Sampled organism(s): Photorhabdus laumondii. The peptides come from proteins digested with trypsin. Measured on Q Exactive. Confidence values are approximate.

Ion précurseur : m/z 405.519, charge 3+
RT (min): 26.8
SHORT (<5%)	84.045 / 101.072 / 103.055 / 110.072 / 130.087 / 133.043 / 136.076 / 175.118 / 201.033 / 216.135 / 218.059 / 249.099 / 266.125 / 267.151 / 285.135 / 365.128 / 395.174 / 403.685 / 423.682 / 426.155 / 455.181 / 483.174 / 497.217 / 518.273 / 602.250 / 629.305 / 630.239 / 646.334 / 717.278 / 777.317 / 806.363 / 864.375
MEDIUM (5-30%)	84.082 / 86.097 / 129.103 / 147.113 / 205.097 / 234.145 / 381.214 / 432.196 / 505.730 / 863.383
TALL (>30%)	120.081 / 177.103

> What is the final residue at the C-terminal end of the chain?
K (lysine).

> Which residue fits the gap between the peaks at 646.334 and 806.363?
The distance between the peaks is 160.029, which fits the residue mass of cysteine (C) with carbamidomethylation, 160.031.

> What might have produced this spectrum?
{"GFFGC[Carbamidomethyl]QHFSK": "99%"}

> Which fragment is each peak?
84.045  immonium Q-NH3
84.082  immonium K-NH3
101.072  immonium Q
110.072  immonium H
120.081  immonium F
129.103  y1-H2O
130.087  y1-NH3
133.043  immonium C(cam)
147.113  y1
177.103  a2
205.097  b2
216.135  y2-H2O
218.059  internal GC[Carbamidomethyl]
234.145  y2
266.125  internal QH
285.135  internal HF
365.128  internal FGC[Carbamidomethyl]
381.214  y3
395.174  y6-NH3(2+)
403.685  y6(2+)
423.682  y7-NH3(2+)
426.155  internal C[Carbamidomethyl]QH
432.196  y7(2+)
483.174  internal GC[Carbamidomethyl]QH
497.217  y8-NH3(2+)
505.730  y8(2+)
518.273  y4
629.305  y5-NH3
646.334  y5
806.363  y6
863.383  y7
864.375  y7 isotope

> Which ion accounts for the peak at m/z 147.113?
The peak at m/z 147.113 comes from y1, that is, the last residue (K), charge 1+.

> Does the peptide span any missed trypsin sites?
No missed cleavages.